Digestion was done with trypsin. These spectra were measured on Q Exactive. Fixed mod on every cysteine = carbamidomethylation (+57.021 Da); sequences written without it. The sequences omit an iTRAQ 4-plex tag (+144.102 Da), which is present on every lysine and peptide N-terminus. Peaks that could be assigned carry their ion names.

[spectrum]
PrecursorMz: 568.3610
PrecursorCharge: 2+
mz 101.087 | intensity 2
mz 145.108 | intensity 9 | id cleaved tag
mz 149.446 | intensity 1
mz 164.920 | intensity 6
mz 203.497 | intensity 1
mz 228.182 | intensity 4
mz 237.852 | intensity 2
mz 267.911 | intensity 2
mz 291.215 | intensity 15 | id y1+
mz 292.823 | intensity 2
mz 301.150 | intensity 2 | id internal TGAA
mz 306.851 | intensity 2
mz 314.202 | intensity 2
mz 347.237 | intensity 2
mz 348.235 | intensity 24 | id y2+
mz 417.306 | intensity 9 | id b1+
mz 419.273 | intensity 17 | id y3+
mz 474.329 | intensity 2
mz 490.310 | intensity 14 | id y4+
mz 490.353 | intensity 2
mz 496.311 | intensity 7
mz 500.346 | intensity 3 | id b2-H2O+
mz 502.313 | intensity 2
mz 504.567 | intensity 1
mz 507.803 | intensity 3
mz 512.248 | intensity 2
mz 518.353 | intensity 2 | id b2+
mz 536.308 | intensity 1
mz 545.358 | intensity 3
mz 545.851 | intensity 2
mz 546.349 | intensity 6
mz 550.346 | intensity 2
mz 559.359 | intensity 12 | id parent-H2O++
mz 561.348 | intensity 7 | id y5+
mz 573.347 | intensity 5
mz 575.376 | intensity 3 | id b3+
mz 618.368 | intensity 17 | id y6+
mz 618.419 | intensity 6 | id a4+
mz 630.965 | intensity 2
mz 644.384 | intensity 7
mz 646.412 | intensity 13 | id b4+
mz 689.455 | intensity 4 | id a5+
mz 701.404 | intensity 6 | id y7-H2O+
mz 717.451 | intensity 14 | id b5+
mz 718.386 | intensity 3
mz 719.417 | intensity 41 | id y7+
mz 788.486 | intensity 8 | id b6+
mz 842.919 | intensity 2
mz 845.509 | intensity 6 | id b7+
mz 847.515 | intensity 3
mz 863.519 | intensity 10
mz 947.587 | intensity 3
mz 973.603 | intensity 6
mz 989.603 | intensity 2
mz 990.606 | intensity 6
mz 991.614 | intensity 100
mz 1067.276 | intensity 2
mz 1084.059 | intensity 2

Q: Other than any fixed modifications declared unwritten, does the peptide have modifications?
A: No.

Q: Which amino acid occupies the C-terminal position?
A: The residue is lysine (K).

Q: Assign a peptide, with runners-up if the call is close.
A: KTGAAAGK
Reliability: 0.99
Close rivals: none in contention